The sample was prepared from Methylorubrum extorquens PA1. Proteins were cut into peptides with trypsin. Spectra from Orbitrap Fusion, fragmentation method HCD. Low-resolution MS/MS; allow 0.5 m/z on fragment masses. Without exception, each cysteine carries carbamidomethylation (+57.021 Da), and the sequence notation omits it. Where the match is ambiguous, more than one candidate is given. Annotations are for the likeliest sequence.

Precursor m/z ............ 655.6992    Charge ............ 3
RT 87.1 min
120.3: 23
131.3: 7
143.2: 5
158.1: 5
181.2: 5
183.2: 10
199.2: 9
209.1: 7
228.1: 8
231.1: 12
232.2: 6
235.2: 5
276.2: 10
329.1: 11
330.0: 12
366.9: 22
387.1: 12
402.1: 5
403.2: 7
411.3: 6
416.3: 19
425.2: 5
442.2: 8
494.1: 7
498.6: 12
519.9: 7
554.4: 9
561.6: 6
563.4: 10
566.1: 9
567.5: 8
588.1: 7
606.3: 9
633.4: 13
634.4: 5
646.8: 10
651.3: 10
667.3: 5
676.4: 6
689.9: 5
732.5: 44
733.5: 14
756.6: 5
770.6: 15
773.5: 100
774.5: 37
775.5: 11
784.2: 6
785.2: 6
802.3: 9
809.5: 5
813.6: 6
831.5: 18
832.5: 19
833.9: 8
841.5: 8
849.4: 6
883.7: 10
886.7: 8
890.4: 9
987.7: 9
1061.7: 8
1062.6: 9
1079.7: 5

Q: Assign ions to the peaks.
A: 276.2: y(2)+ +TR | 563.4: y(5)+ +SAE | 676.4: y(6)+ +I | 773.5: y(7)+ +P | 987.7: y(9)+ +TL | 209.1: b(2)+ +HA | 633.4: b(6)+ | 732.5: b(7)+ +V | 366.9: b(7)++ | 831.5: b(8)+ +V | 416.3: b(8)++ | 1079.7: b(10)+ +FT | 158.1: y(1)-NH3+ | 181.2: a(2)+ | 634.4: b(6)+ 13C | 733.5: b(7)+ 13C | 774.5: y(7)+ 13C

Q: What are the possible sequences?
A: HAPVDLVVFTLPISAETR (confidence 99%)

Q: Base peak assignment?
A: The peak at m/z 773.5 comes from y(7)+, that is, the last 7 residues (PISAETR), charge 1+.